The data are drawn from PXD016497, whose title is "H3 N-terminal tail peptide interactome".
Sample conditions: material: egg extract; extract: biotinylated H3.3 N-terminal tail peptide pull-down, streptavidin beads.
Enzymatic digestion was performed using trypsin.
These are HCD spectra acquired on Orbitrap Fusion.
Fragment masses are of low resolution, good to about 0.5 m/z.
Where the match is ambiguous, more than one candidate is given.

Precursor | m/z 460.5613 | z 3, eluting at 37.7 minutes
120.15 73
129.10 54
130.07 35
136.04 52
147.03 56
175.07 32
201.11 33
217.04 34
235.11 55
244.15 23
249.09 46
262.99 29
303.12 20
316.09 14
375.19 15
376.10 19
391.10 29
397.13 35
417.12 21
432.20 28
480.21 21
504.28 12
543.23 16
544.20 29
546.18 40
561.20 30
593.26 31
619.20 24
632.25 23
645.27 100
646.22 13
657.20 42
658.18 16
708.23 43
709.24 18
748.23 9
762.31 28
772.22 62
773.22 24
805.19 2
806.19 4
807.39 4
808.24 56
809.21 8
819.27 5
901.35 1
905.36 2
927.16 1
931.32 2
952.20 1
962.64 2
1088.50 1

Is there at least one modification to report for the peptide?
Negative.

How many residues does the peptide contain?
Length: 12 residues.

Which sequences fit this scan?
KFDLDEAEEGVK (high)

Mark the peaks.
immonium F: 120.15
y1-H2O: 129.10
y1: 147.03
y3: 303.12
b3: 391.10
y4: 432.20
b4: 504.28
y5-H2O: 543.23
y5: 561.20
b5: 619.20
y6: 632.25
b6: 748.23
b7: 819.27

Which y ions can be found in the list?
y1, y3, y4, y5 and y6.

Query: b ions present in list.
b3, b4, b5, b6 and b7.

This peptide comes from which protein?
Eukaryotic translation initiation factor 2 subunit 2 (eif2s2.S, Q3KQE0), residues 86 to 97 (shared; other genes: 1).

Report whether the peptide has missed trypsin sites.
n = 1; after K1.